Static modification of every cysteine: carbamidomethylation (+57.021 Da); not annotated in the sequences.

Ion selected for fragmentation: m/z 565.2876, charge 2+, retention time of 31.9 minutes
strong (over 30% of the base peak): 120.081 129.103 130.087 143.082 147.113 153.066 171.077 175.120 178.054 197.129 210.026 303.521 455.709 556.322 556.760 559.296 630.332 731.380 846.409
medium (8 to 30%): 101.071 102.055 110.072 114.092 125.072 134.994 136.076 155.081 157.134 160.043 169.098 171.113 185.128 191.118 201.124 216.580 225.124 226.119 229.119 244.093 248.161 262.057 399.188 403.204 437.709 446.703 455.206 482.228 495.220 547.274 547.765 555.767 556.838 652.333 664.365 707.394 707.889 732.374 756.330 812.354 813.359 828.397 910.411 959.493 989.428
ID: [+42.0106]-GALDTAGVNNR, fairly confident, 90%
PTMs: acetylation on the N-terminus; Molecular formula: C45H76N16O18; Share of listed intensity explained: 35%; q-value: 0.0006; Precursor neutral mass: 1128.561 Da; Order not shown by the fragments: G1-A2, G7-V8
Peak identities:
559.296,y5
171.077,b2
846.409,y8
630.332,y6
731.380,y7
143.082,a2
175.120,y1
153.066,b2-H2O
959.493,y9
403.204,y3
399.188,b4
828.397,y8-H2O
482.228,b5-H2O

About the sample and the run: Species of origin: Cohnella sp. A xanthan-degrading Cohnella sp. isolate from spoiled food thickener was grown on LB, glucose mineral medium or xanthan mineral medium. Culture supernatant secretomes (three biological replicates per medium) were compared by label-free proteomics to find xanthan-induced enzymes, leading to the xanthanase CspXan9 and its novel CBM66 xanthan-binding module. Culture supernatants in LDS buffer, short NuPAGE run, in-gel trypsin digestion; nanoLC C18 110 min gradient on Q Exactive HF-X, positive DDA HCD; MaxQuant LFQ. The sample: strain: 56 VKM B-36720; genome: JAZDQE000000000; material: culture supernatant (secretome); extract: in-gel tryptic digest. Enzymatic digestion was performed using trypsin. Peptides were fragmented with HCD.